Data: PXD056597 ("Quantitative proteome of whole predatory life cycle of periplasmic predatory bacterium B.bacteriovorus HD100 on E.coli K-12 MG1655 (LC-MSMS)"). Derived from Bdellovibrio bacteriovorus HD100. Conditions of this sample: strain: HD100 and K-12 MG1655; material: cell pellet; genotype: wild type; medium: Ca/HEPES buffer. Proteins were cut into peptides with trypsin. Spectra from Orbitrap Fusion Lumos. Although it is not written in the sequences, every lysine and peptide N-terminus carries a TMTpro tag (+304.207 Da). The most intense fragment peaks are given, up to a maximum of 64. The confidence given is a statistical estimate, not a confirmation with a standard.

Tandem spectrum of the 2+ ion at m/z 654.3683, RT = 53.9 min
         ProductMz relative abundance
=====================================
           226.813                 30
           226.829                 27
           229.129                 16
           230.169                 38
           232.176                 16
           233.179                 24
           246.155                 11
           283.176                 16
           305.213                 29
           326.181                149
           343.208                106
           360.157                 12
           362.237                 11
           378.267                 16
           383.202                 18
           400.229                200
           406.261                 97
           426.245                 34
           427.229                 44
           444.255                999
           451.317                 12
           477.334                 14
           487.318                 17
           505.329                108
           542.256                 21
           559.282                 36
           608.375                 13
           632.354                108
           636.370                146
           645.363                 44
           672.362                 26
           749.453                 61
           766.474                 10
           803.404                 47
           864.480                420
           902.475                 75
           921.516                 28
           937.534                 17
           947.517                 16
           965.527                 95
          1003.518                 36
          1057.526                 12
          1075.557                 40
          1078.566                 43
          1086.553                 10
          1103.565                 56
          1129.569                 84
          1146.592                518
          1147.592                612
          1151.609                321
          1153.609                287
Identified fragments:
| m/z | ion |
|---|---|
| 229.129 | y2-NH3 |
| 246.155 | y2 |
| 305.213 | whole tag |
| 326.181 | y3-NH3 |
| 343.208 | y3 |
| 360.157 | int. MLD |
| 378.267 | a1 |
| 406.261 | b1 |
| 426.245 | y4-H2O |
| 427.229 | y4-NH3 |
| 444.255 | y4 |
| 477.334 | a2 |
| 487.318 | b2-H2O |
| 505.329 | b2 |
| 542.256 | y5-NH3 |
| 559.282 | y5 |
| 608.375 | a3 |
| 636.370 | b3 |
| 645.363 | prec-H2O++ |
| 672.362 | y6 |
| 749.453 | b4 |
| 803.404 | y7 |
| 864.480 | b5 |
| 902.475 | y8 |
| 937.534 | a6 |
| 947.517 | b6-H2O |
| 965.527 | b6 |
Top candidate: TVMLDTPAR
P(correct): 0.99
PTMs: only the fixed ones
Calculated mass: 1306.7240 Da
Precursor mass error: -1.5 ppm
Intensity explained: 51%
Bonds covered: 7 of 8
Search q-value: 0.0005
Protein: Prepilin-type N-terminal cleavage/methylation domain-containing protein (Bd2210, Q6ML13)
Residues: 173-181
Organism: Bdellovibrio bacteriovorus
Measured neutral mass: 1306.722 Da